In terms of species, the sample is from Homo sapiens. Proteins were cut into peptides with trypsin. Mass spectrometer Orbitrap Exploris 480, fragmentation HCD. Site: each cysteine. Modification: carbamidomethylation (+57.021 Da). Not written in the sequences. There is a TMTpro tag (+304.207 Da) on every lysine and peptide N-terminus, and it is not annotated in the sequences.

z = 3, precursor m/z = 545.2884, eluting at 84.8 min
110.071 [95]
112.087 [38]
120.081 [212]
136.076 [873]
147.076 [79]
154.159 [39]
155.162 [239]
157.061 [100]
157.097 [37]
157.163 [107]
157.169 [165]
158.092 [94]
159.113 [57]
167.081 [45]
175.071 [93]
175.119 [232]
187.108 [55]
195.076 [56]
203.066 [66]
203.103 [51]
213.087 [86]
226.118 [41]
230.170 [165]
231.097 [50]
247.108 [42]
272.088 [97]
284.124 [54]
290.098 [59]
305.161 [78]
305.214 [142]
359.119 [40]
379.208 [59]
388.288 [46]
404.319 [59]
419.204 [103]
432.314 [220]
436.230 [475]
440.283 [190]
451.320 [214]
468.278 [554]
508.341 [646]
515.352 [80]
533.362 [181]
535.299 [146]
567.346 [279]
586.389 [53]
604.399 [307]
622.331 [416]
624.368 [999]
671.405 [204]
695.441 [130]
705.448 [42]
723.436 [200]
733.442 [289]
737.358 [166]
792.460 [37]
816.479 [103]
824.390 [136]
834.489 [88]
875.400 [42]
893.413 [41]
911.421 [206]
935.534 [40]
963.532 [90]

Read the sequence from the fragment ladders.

Precursor (3+) at m/z 545.2884: neutral mass 1632.843 Da.

With water plus a proton (19.018) as the starting point, the y ladder from the C-terminus reads:
y1 175.119: +156.101 = R
y3 379.208: +204.089 = possibly F + G
y4 436.230: +57.022 = G
y5 535.299: +99.069 = V
y6 622.331: +87.032 = S
y7 737.358: +115.027 = D
y8 824.390: +87.032 = S
y9 911.421: +87.031 = S
What is left from the last y ion to MH+: 722.43 = residues left unassigned

Series: b; read from: N-terminus; start: a proton (1.007):
b1 468.278: +467.271 = Y with the terminal +304.21
b2 567.346: +99.068 = V
b3 624.368: +57.022 = G
b4 723.436: +99.068 = V

These steps get as far as YVGVSSDSVG{204.089}R, leaving the gaps open.

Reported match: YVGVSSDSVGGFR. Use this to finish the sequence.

Gap 204.089 -> GF (204.090)
Calculated mass 1632.843 Da; observed 1632.843 Da.

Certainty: 0.99
Ion assignments: 112.087 = imm R-NH3, 120.081 = imm F, 136.076 = imm Y, 147.076 = int(SS-CO), 157.061 = int(SS-H2O), 157.097 = int(VG), 158.092 = y_1-NH3, 159.113 = int(VS-CO), 175.071 = int(SS), 175.119 = y_1, 187.108 = int(VS), 203.066 = int(SD), 272.088 = int(SSD-H2O), 290.098 = int(SSD), 305.161 = y_2-NH3, 305.214 = cleaved tag, 379.208 = y_3, 419.204 = y_4-NH3, 436.230 = y_4, 440.283 = a_1, 468.278 = b_1, 535.299 = y_5, 567.346 = b_2, 622.331 = y_6, 624.368 = b_3, 695.441 = a_4, 723.436 = b_4, 737.358 = y_7, 792.460 = b_5-H2O, 824.390 = y_8, 893.413 = y_9-H2O, 911.421 = y_9